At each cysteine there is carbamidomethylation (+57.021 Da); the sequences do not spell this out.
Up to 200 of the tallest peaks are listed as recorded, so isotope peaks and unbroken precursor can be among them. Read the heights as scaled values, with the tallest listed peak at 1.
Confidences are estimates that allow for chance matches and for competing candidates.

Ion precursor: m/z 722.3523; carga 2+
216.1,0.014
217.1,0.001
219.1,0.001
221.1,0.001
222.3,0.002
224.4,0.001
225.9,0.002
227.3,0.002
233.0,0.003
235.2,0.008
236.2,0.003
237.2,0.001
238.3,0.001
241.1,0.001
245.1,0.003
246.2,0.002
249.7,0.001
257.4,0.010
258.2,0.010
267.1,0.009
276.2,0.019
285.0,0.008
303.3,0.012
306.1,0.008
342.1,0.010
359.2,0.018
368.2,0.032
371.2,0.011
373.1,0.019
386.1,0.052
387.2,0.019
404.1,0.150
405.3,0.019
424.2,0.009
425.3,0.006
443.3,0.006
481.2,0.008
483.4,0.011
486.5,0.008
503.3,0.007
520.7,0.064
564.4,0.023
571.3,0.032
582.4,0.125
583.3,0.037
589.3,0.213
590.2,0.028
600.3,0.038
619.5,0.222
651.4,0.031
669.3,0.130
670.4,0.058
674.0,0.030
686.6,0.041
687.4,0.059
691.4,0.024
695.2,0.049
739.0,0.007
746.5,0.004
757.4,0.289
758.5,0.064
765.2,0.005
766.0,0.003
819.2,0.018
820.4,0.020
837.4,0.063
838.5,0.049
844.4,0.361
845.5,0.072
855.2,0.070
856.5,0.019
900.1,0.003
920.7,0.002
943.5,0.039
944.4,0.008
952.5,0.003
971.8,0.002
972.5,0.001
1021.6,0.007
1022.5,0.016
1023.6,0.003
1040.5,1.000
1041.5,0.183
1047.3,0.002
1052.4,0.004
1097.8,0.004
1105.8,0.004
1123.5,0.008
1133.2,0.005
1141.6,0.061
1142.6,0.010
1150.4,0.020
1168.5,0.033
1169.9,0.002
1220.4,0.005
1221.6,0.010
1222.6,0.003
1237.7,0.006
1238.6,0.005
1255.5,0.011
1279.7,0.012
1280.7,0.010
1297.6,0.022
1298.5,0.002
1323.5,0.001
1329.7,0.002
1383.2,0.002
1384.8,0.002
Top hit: STNTPVSPAPSEEK, confident
Modifications: none | Elemental formula: C60H98N16O25 | Calculated monoisotopic mass: 1442.6889 Da | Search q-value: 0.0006 | Protein match: Ribonuclease R (rnr, O32231) | Species: Bacillus subtilis | Measured neutral mass: 1442.690 Da | Peptide ends: one end was not made by the enzyme | Residues the ladder does not order: S1-N3, P8-A9, P10-E12
Assigned peaks: 386.1 b(4)-H2O, 404.1 b(4), 405.3 b(4) 13C, 520.7 y(10)++, 582.4 b(6)-H2O, 589.3 y(5), 590.2 y(5) 13C, 600.3 b(6), 619.5 y(12)-H2O++, 669.3 b(7)-H2O, 670.4 b(7)-H2O 13C, 687.4 b(7), 757.4 y(7), 758.5 y(7) 13C, 837.4 b(9)-H2O, 844.4 y(8), 845.5 y(8) 13C, 943.5 y(9), 944.4 y(9) 13C, 1040.5 y(10), 1041.5 y(10) 13C, 1141.6 y(11), 1142.6 y(11) 13C, 1168.5 b(12), 1297.6 b(13), 1298.5 b(13) 13C

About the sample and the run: Species sampled: Bacillus subtilis subsp. subtilis str. 168. Conditions of this sample: strain: 168; material: cells; medium: LB; extract: anti-FLAG affinity pull-down, in-gel tryptic digest. The protease used was trypsin. The measurements were made on Q Exactive Plus. The fragment scans are low resolution (about ±0.5 m/z).